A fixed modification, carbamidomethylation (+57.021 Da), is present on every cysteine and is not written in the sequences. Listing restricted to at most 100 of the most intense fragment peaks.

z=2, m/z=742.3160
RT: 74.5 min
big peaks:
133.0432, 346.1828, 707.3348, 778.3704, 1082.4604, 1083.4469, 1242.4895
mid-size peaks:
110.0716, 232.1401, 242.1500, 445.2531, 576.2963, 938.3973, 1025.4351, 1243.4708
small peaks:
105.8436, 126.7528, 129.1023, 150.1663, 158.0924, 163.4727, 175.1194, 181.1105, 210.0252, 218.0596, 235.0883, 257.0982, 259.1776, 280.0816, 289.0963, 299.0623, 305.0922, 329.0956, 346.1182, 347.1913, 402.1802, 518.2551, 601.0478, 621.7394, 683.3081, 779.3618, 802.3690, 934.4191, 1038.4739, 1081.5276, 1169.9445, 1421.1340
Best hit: AGICGSCAMMVNGR, 99%
Calculated mass: 1482.6200 Da
Mass error: -1.7 ppm
Explained intensity: 69%
Bonds covered: 11 of 13
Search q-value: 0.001
From protein: Fumarate reductase iron-sulfur subunit (frdB, O06914)
Location: 62-75
Protein's organism: Helicobacter pylori
Order taken from the database: A1-I3
Assignments: 133.04 is Imm-C(cam) | 158.09 is y1-NH3 | 175.12 is y1 | 218.06 is int. CG | 232.14 is y2 | 242.15 is b3 | 305.09 is int. CGS | 346.18 is y3 | 402.18 is b4 | 445.25 is y4 | 576.30 is y5 | 621.74 is y11(2+) | 707.33 is y6 | 778.37 is y7 | 938.40 is y8 | 1025.44 is y9 | 1082.46 is y10 | 1242.49 is y11

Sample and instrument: Experimental condition: organism: Helicobacter pylori. Proteolysis: trypsin.